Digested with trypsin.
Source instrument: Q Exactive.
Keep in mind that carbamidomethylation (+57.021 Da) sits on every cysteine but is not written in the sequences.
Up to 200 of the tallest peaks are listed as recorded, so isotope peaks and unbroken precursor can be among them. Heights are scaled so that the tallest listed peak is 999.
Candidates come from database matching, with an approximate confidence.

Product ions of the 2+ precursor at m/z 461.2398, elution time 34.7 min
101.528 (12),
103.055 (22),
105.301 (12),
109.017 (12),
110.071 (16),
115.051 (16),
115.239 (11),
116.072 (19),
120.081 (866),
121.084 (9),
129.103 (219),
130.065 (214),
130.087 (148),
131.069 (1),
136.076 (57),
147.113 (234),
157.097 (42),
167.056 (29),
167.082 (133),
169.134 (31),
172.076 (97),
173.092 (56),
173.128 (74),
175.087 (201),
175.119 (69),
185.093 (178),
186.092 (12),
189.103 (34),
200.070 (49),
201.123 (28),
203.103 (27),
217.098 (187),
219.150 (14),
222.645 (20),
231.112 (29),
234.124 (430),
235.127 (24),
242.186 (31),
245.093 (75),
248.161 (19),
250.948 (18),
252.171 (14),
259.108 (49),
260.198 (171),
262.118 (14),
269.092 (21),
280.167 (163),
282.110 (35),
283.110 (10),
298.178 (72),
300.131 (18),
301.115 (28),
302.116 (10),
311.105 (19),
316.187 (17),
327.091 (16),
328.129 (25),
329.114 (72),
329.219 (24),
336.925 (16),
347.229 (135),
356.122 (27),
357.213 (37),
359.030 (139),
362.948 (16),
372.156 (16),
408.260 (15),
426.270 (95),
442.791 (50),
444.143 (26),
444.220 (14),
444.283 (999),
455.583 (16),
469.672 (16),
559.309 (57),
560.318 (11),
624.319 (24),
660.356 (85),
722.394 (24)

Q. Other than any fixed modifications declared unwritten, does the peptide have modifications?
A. No, none to report.

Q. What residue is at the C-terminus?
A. Lysine (K).

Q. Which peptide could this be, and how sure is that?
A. NFTDPSLK (high, 99%)

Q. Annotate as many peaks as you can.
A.
  147.113 y1
  260.198 y2
  347.229 y3
  444.283 y4
  222.645 y4++
  559.309 y5
  660.356 y6
  262.118 b2
  129.103 y1-H2O
  130.087 y1-NH3
  242.186 y2-H2O
  329.219 y3-H2O
  426.270 y4-H2O
  245.093 b2-NH3
  234.124 a2
  157.097 int PS-CO
  167.082 int PS-H2O
  173.128 int SL-CO
  185.093 int PS
  201.123 int SL
  280.167 int PSL-H2O
  298.178 int PSL
  120.081 imm. F
  121.084 imm. F 13C
  235.127 a2 13C

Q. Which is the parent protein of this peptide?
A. Uncharacterized protein (HMPREF9195_00692, A0AA87TGZ4, Treponema medium), residues 402 to 409.

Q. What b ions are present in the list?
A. b2.

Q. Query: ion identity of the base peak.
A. At m/z 444.283: y4, corresponding to the last 4 residues (PSLK), charge 1+.

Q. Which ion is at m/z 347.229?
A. The peak at m/z 347.229 belongs to y3, i.e. the last 3 residues (SLK), charge 1+.